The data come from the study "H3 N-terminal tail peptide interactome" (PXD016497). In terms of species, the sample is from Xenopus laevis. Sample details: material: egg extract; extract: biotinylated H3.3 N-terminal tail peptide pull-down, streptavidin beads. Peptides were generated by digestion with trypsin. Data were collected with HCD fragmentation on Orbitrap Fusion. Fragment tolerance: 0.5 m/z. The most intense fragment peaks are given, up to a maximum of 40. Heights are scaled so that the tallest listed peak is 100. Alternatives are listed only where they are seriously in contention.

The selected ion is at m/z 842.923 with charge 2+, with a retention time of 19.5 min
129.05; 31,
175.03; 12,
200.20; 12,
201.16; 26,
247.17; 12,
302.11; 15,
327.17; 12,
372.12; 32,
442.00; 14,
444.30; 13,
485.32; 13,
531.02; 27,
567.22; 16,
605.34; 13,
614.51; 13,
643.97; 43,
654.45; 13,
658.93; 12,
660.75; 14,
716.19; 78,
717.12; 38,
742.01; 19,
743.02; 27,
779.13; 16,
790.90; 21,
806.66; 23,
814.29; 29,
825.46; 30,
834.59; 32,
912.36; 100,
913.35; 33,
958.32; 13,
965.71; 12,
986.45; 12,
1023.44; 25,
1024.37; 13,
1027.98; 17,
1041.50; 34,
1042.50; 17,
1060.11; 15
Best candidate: AETDNIEPVPTKQDK
Confidence: probable, 90%
Monoisotopic mass: 1683.8315 Da; Share of listed intensity explained: 57%; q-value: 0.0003; Source protein: Eukaryotic translation initiation factor 5B (LOC108709719, A0A8J1MFI4); Protein positions: 79-93; Species: Xenopus laevis; Neutral mass: 1683.831 Da
Peak assignments: 129.05 is y1-H2O | 201.16 is b2 | 302.11 is b3 | 531.02 is b5 | 643.97 is b6 | 716.19 is y6 | 717.12 is y6 isotope | 743.02 is y13++ | 834.59 is prec-NH3++ | 912.36 is y8 | 913.35 is y8 isotope | 1023.44 is y9-H2O | 1024.37 is y9-H2O isotope | 1041.50 is y9 | 1042.50 is y9 isotope